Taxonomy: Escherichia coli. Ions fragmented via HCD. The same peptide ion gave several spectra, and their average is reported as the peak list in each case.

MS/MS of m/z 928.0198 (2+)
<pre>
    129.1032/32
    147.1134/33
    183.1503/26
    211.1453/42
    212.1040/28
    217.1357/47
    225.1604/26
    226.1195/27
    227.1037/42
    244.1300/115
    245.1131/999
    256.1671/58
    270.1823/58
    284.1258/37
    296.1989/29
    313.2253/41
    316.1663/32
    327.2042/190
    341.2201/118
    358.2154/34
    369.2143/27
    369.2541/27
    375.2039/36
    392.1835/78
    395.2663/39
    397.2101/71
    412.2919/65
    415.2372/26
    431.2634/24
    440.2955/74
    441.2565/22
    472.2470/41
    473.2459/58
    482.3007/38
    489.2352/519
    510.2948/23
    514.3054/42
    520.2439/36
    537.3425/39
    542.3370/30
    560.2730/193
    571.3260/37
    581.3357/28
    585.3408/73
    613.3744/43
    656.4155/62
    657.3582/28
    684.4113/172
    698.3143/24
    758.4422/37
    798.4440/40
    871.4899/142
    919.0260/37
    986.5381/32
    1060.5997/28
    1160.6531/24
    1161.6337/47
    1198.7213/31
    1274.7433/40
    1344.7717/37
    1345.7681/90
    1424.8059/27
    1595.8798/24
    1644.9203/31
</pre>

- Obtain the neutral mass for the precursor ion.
  1854.025 Da, i.e. (m/z − 1.00728) × 2.

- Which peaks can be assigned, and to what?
  129.1032: y1-18, 147.1134: y1, 183.1503: a2, 211.1453: b2, 358.2154: y3-17, 369.2143: a4, 397.2101: b4, 415.2372: y4-17, 482.3007: a5, 510.2948: b5, 581.3357: b6, 758.4422: y14^2, 798.4440: b15^2, 871.4899: y16^2, 919.0260: precursor-18^2, 1060.5997: y9, 1161.6337: y10, 1274.7433: y11, 1345.7681: y12, 1595.8798: b15, 1644.9203: y15

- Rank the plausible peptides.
  LPEGIALTFRVPEGN(+0.98)IK
Confidence: 99%

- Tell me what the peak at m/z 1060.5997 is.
  Peak m/z 1060.5997 -> y9: the last 9 residues (FRVPEGNIK), charge 1+.

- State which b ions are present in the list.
  b2, b4, b5, b6 and b15.

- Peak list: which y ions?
  y1, y9, y10, y11, y12, y14, y15 and y16.